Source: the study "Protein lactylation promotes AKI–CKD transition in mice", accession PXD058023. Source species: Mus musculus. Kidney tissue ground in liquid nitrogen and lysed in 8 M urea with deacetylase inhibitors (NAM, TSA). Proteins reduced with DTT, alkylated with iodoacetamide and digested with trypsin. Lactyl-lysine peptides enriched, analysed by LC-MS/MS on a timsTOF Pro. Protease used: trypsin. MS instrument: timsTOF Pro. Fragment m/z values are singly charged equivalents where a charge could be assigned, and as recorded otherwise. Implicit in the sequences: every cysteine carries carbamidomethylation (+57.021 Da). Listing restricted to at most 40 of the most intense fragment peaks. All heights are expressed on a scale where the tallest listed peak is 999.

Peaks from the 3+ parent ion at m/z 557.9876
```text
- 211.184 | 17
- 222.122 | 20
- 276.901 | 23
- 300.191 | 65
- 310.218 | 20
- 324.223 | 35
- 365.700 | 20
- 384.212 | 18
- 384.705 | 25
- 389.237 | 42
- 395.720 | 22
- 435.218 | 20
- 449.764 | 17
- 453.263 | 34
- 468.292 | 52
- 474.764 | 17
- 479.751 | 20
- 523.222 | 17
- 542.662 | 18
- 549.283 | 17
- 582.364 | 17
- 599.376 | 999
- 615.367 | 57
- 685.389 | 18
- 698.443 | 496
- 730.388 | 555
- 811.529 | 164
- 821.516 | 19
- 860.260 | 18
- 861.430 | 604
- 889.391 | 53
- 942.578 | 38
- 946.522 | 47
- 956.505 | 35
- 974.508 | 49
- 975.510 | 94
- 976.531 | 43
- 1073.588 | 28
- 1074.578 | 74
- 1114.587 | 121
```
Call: RPK[hydroxyisobutyryl]FDMIVPILEK (highly likely, 90%)
PTMs: hydroxyisobutyrylation on K3; Monoisotopic mass: 1670.9429 Da; Precursor mass error: -1.2 ppm; Matched intensity: 80%; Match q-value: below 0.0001; Stretches of unproven order: R1-K3, P9-I10, L11-K13
Fragment assignments: {"300.19": "y5 2+", "365.70": "b5 2+", "389.24": "y3", "468.29": "b3", "599.38": "y5", "615.37": "b4", "698.44": "y6", "730.39": "b5", "811.53": "y7", "861.43": "b6", "942.58": "y8", "946.52": "a7", "956.51": "b7-H2O", "974.51": "b7", "1073.59": "b8"}